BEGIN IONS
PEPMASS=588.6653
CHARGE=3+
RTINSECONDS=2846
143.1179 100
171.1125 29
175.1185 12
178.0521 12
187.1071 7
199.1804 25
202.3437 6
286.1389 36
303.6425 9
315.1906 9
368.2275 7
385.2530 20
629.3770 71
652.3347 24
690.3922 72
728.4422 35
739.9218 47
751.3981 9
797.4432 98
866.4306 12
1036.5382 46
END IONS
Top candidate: AVDVPRPSVDVPFPLR 90%
Mods: none
Elemental formula: C81H130N22O22
Backbone bonds with an ion: 7 of 15
Protein: Terpene synthase (RAM_06720, A0A9R0U6P5)
Protein positions: 379-394
Protein's organism: Amycolatopsis mediterranei
Neutral mass: 1762.974 Da
Order not shown by the fragments: A1-V2, P5-D10, P12-F13, P14-L15
Identified fragments: 143.12 is a2, 171.11 is b2, 175.12 is y1, 187.11 is internal SV, 286.14 is b3, 315.19 is y5++, 368.23 is y3-NH3, 385.25 is y3, 629.38 is y5, 652.33 is internal PRPSVD, 690.39 is y12++, 728.44 is y6, 739.92 is y13++, 797.44 is y14++, 1036.54 is b10

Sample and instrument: This one is from Amycolatopsis mediterranei S699. Sample conditions: material: cells. Digestion of the proteins employed trypsin. What were the spectra measured on? Q Exactive.